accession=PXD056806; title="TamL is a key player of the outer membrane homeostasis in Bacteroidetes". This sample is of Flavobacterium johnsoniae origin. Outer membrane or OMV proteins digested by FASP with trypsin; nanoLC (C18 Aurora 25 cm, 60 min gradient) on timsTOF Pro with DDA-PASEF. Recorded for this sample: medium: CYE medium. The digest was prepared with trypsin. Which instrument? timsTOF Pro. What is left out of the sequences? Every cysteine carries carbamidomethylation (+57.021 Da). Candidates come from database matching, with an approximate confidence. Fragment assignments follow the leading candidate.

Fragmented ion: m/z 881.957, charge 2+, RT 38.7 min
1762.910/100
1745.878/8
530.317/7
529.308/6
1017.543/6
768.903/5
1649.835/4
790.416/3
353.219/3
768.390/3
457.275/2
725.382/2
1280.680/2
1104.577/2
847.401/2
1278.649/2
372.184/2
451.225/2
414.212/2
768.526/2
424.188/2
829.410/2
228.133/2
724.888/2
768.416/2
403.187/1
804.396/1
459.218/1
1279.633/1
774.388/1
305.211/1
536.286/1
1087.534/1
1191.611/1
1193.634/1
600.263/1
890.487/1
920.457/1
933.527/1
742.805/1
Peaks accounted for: y4+ at 529.308, y6+ +NF at 790.416, y8+ +QV at 1017.543, y9+ +S at 1104.577, y10+ +S at 1191.611, y11+ +S at 1278.649, y13++ +GI at 724.888, y14++ +S at 768.390, y15+ +N at 1649.835, b2+ +LN at 228.133, b4+ +SG at 372.184, b11+ at 1087.534, prec+ at 1762.910
Plausible peptides:
- LNSGISSSQVNFPEKR (prob. 0.99)
Molecular formula: C75H123N23O26
Calculated monoisotopic mass: 1761.9010 Da
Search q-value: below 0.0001
Protein match: Cu+-exporting ATPase (SAMN05444388_105279, A0A1M5P983)
Measured neutral mass: 1761.899 Da